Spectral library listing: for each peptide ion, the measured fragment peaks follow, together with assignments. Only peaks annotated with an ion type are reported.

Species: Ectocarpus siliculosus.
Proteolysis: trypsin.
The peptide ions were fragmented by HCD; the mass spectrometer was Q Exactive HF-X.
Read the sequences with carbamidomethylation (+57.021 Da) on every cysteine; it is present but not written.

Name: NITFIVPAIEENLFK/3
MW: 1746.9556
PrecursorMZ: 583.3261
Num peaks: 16
129.102 57 y1-H2O
147.113 39 y1
200.140 100 a2
228.133 32 b2
294.182 47 y2
311.171 54 b3-H2O
329.183 39 b3
362.205 29 internal-ITF
458.239 60 b4-H2O
476.250 26 b4
530.785 51 y9^2
650.341 25 y5
779.384 75 y6
892.469 38 y7
963.512 33 y8
1060.562 94 y9
Probability correct: 99%

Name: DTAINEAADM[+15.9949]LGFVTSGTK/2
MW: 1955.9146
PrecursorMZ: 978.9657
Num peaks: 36
147.113 14 y1
199.072 45 b2-H2O
217.082 12 b2
258.109 9 internal-AAD
270.109 100 b3-H2O
288.119 75 b3
299.171 9 internal-AIN
305.182 16 y3
315.130 17 internal-NEA
357.178 7 internal-INE
373.208 9 a4
392.215 29 y4
401.205 18 b4
493.262 49 y5
592.334 27 y6
626.281 10 b6-H2O
627.264 13 b6-NH3
644.293 26 b6
698.309 8 b7-NH3
715.325 11 b7
739.403 15 y7
796.420 45 y8
901.395 8 b9
909.507 22 y9
970.470 8 precursor-NH3^2
1056.544 19 y10
1107.565 21 y11-CH4SO
1171.570 37 y11
1178.603 27 y12-CH4SO
1242.599 47 y12
1249.646 18 y13-CH4SO
1313.646 33 y13
1442.695 18 y14
1492.728 18 y15-CH4SO
1539.719 9 y15-NH3
1556.722 35 y15
Probability correct: 99%